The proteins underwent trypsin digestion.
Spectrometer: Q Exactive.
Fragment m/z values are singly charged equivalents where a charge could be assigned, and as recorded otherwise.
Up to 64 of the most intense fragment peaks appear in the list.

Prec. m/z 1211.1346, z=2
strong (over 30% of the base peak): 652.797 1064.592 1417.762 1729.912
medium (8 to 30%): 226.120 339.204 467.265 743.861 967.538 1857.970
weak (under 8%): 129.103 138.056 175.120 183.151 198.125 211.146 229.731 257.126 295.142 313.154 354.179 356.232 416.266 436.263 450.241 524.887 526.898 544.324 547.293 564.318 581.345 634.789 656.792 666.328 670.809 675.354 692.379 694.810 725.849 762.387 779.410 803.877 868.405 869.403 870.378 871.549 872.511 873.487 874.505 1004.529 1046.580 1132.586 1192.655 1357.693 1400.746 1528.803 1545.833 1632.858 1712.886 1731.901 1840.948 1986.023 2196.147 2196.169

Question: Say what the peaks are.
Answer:
175.120,y1
183.151,internal PL-CO
198.125,a2
211.146,internal PL
226.120,b2
257.126,internal QQ
295.142,internal QPS-H2O
313.154,internal QPS
339.204,internal QPL
354.179,internal QQP
416.266,y4
436.263,b4
467.265,internal QPLQ
544.324,y5
547.293,b5-NH3
564.318,b5
666.328,internal PSQPQQ
675.354,b6-NH3
692.379,b6
967.538,y9
1004.529,b9
1046.580,y10-H2O
1064.592,y10
1192.655,y11
1357.693,b12
1400.746,y13-NH3
1417.762,y13
1528.803,y14-NH3
1545.833,y14
1632.858,y15
1712.886,y16-NH3
1729.912,y16
1731.901,b16-H2O
1840.948,y17-NH3
1857.970,y17
1986.023,y18
2196.169,y20

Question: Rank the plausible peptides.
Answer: PQPLQQPSQPQQPPPTQQAVAR (0.99)